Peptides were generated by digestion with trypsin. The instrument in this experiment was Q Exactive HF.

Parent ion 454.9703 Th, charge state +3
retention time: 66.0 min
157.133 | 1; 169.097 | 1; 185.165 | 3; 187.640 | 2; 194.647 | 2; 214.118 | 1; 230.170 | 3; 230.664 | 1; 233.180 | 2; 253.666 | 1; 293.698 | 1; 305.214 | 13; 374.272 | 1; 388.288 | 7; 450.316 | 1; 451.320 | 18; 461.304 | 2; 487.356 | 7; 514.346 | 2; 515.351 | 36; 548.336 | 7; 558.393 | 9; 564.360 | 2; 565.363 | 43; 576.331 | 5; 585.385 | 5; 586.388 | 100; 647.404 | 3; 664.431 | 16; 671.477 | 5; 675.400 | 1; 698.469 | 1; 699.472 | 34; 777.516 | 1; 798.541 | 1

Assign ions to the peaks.
- b3, 586.388
- y2, 565.363
- b2, 515.351
- b4, 699.472
- y1, 451.320
- y3, 664.431
- intact tag, 305.214
- a3, 558.393
- y2-NH3, 548.336
- a2, 487.356
- a4, 671.477
- y3-NH3, 647.404
- b5, 798.541
- a1, 374.272
- internal-VN, 214.118
- y4, 777.516

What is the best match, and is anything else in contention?
[+304.2071]-PLAIVNK[+304.2071], probability 99%

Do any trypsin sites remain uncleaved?
It has none.

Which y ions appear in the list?
y1, y2, y3 and y4.

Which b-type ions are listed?
b2, b3, b4 and b5.